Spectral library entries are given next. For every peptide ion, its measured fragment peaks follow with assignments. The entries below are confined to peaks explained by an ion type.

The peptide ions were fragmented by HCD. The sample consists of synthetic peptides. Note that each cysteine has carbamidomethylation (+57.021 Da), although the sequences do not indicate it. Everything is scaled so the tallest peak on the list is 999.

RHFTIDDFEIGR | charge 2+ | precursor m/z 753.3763
102.054 54 <imm. E>, 110.071 284 <imm. H>, 112.087 244 <imm. R-NH3>, 120.081 412 <imm. F>, 129.113 51 <a1>, 157.109 298 <y1-H2O>,
158.092 195 <y1-NH3>, 175.119 684 <y1>, 215.113 174 <y2-NH3>, 215.138 54 <internal TI>, 232.139 104 <y2>, 277.143 289 <b2-NH3>,
328.196 124 <y3-NH3>, 345.224 498 <y3>, 385.702 44 <b6^2>, 392.143 67 <internal DFE>, 424.209 62 <b3-NH3>, 441.235 40 <b3>,
443.211 159 <b7^2>, 474.267 97 <y4>, 581.275 72 <b9^2>, 621.335 999 <y5>, 627.371 62 <a5>, 638.334 45 <b5-NH3>,
655.368 54 <b5>, 675.328 56 <y11^2>, 736.360 677 <y6>, 744.370 100 <precursor-H2O^2>, 744.866 536 <precursor-NH3^2>, 770.396 393 <b6>,
851.394 147 <y7>, 868.388 233 <b7-NH3>, 885.420 773 <b7>, 964.474 85 <y8>, 1015.460 53 <b8-NH3>, 1032.496 129 <b8>,
1048.492 44 <y9-NH3>, 1065.524 275 <y9>, 1133.539 224 <a9>, 1144.519 112 <b9-NH3>, 1161.530 401 <b9>, 1195.568 42 <y10-NH3>,
1212.593 352 <y10>, 1331.643 88 <b11>, 1332.636 109 <y11-NH3>, 1349.650 351 <y11>
Chance of being right: 99%